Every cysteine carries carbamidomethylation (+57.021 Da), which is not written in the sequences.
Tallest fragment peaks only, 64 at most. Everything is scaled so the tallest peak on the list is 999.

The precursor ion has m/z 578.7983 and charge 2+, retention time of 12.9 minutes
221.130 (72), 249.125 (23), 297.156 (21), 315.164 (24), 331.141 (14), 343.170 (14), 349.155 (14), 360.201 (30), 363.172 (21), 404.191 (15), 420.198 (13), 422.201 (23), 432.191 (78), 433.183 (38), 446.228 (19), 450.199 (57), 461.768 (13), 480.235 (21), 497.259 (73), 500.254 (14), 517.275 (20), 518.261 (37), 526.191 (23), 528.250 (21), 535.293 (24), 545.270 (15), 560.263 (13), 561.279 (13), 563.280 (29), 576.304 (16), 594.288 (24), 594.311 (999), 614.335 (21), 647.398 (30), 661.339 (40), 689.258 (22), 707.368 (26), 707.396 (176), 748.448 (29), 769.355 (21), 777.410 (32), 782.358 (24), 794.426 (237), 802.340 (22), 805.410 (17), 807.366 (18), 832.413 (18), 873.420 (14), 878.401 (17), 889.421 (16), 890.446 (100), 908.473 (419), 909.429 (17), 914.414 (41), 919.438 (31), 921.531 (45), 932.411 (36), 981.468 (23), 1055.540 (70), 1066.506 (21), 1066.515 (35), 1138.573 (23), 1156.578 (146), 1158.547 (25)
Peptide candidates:
* TFNSLPHNAR 99%
Mods: none
Precursor error: +3.1 ppm
Cleavages seen: 7 of 9
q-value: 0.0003
Observed mass: 1155.582 Da
Order not shown by the fragments: N8-R10
Ions assigned:
221.130 72 a2
249.125 23 b2
297.156 21 int(NSL-H2O)
315.164 24 int(NSL)
331.141 14 ?
343.170 14 y3-NH3
349.155 14 ?
360.201 30 y3
363.172 21 ?
404.191 15 ?
420.198 13 int(PHNA)
422.201 23 a4
432.191 78 b4-H2O
433.183 38 ?
446.228 19 y8-NH3^2+
450.199 57 b4
461.768 13 ?
480.235 21 y4-NH3
497.259 73 y4
500.254 14 ?
517.275 20 ?
518.261 37 ?
526.191 23 ?
528.250 21 ?
535.293 24 ?
545.270 15 b5-H2O
560.263 13 ?
561.279 13 ?
563.280 29 b5
576.304 16 ?
594.288 24 ?
594.311 999 y5
614.335 21 ?
647.398 30 ?
661.339 40 ?
689.258 22 ?
707.368 26 ?
707.396 176 y6
748.448 29 ?
769.355 21 ?
777.410 32 ?
782.358 24 ?
794.426 237 y7
802.340 22 ?
805.410 17 ?
807.366 18 ?
832.413 18 ?
873.420 14 ?
878.401 17 ?
889.421 16 ?
890.446 100 ?
908.473 419 y8
909.429 17 ?
914.414 41 ?
919.438 31 ?
921.531 45 ?
932.411 36 ?
981.468 23 ?
1055.540 70 y9
1066.506 21 ?
1066.515 35 ?
1138.573 23 ?
1156.578 146 ?
1158.547 25 ?

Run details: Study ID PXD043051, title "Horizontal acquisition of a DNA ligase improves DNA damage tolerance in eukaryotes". Organism of origin: Adineta vaga. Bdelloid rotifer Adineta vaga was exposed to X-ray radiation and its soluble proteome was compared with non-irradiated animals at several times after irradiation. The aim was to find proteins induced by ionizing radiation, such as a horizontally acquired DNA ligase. The protease here was trypsin. Spectra were acquired on timsTOF Pro.